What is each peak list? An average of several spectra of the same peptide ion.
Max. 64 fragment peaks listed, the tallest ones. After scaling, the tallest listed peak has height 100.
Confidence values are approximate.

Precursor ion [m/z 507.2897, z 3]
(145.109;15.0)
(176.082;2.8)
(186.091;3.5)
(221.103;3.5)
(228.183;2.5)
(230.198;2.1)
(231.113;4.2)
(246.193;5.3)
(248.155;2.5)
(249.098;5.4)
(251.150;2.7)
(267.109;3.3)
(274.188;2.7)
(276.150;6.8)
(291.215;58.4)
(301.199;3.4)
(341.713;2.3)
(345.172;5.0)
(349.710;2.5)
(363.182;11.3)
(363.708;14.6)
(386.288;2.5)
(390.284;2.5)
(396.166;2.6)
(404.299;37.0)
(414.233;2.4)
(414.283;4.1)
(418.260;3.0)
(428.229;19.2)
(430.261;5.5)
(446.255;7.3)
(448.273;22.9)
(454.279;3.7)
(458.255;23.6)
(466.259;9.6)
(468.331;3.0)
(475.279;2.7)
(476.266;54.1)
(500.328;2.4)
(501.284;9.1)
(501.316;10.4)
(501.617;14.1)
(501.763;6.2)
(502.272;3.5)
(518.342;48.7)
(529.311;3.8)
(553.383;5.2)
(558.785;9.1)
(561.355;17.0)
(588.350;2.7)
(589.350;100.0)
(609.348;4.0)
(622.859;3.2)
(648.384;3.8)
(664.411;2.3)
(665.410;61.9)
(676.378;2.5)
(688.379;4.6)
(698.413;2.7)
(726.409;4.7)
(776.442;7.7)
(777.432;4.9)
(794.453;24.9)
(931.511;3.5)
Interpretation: (+144.10)-MSILHEFNIK(+144.10)
Reliability: very high, 99%
Mods: an iTRAQ 4-plex tag on the N-terminus and an iTRAQ 4-plex tag on K10
Monoisotopic mass: 1518.8472 Da
Marked peaks: 145.11: tag ion; 248.16: a1; 249.10: int. HE-H2O; 251.15: int. LH; 267.11: int. HE; 274.19: y1-NH3; 276.15: b1; 291.22: y1; 345.17: b2-H2O; 363.18: b2; 363.71: b5^2; 386.29: y2-H2O; 404.30: y2; 428.23: b6^2; 448.27: a3; 458.26: b3-H2O; 466.26: y6^2; 476.27: b3; 500.33: y3-H2O; 501.28: precursor-H2O^3; 501.32: y3-NH3; 501.62: precursor-NH3^3; 501.76: b7^2; 502.27: b7^2+i; 518.34: y3; 558.79: b8^2; 561.36: a4; 589.35: b4; 622.86: y9^2; 648.38: y4-NH3; 665.41: y4; 698.41: a5; 726.41: b5; 776.44: y5-H2O; 777.43: y5-NH3; 794.45: y5; 931.51: y6

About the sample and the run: In terms of species, the sample is from Plasmodium falciparum. The data were collected using HCD fragmentation.